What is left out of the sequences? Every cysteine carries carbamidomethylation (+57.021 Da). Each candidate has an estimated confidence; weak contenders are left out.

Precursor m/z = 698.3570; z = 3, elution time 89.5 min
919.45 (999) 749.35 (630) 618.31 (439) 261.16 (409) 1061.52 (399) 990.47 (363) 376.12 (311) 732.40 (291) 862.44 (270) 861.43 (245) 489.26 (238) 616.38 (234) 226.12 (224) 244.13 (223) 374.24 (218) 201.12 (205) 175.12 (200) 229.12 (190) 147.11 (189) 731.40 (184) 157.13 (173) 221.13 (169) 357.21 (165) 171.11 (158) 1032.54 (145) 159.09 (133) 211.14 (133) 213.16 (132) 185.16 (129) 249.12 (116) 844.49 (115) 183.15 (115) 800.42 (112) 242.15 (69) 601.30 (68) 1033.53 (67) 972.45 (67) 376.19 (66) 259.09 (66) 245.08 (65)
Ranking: {"DKIFDIEEAIGLMEDLNK": "99%"}
Molecular formula: C92H149N21O32S | Error: +4.5 ppm | Intensity explained: 77% | Backbone bonds with an ion: 14 of 17 | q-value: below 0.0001 | Source protein: Glutathione S-transferase (PTTT1_LOCUS40471, A0A8J9XAF6) | Protein positions: 87-104 | Organism: Phaeodactylum tricornutum | Observed mass: 2092.049 Da | Order not fixed by the main ion series: D1-K2, F4-I6
Labelled peaks:
y(1) 147.11
y(2) 261.16
y(3) 374.24
y(4) 489.26
y(5) 618.31
y(6) 749.35
y(7) 862.44
y(8) 919.45
y(9) 1032.54
b(2) 244.13
b(3) 357.21
b(6) 732.40
b(7) 861.43
b(8) 990.47
b(9) 1061.52
b(2)-H2O 226.12
b(5)-H2O 601.30
b(8)-H2O 972.45
internal-IG 171.11
internal-DI-CO 201.12
internal-DI 229.12
internal-AIG 242.15
internal-ED 245.08
internal-EE 259.09
internal-MED 376.12
internal-IFD 376.19

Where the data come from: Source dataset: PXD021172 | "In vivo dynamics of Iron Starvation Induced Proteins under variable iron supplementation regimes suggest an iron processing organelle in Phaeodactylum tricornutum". The sample is from Phaeodactylum tricornutum. Experimental condition: material: cells. The proteins had been digested by trypsin. Tandem mass spectra were obtained on Q Exactive Plus.